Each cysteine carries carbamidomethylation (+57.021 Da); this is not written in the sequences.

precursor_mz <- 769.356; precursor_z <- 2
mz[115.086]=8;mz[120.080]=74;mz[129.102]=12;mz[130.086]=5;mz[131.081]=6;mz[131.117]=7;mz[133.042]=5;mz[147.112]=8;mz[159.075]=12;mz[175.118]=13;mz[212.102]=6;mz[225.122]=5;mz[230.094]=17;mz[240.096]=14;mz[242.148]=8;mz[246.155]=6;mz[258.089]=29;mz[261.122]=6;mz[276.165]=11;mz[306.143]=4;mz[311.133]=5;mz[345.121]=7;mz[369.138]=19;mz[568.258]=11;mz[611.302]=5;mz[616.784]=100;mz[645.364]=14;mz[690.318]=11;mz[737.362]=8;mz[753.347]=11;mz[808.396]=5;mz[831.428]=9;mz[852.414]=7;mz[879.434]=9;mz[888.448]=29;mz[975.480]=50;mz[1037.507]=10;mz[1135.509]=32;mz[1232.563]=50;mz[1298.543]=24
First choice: SAFPCSGGESQALAR
Conf.: 99%
Chemical formula: C63H100N20O23S
Intensity explained: 71%
Cleavages seen: 9 of 14
Neutral mass: 1536.697 Da
Explained peaks: immonium F (120.080); a2 (131.081); immonium C(cam) (133.042); b2 (159.075); y1 (175.118); int. PC-CO (230.094); y2 (246.155); int. PC (258.089); b3 (306.143); int. PCS (345.121); y11++ (568.258); y12++ (616.784); y6 (645.364); y13++ (690.318); y8 (831.428); y9 (888.448); y10 (975.480); y11 (1135.509); y12 (1232.563)

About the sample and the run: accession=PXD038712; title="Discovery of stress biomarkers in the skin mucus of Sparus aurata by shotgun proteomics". Source organism: Sparus aurata. Sample details: material: skin mucus; treatment: hypoxia. Protease used: trypsin. Run on Q Exactive.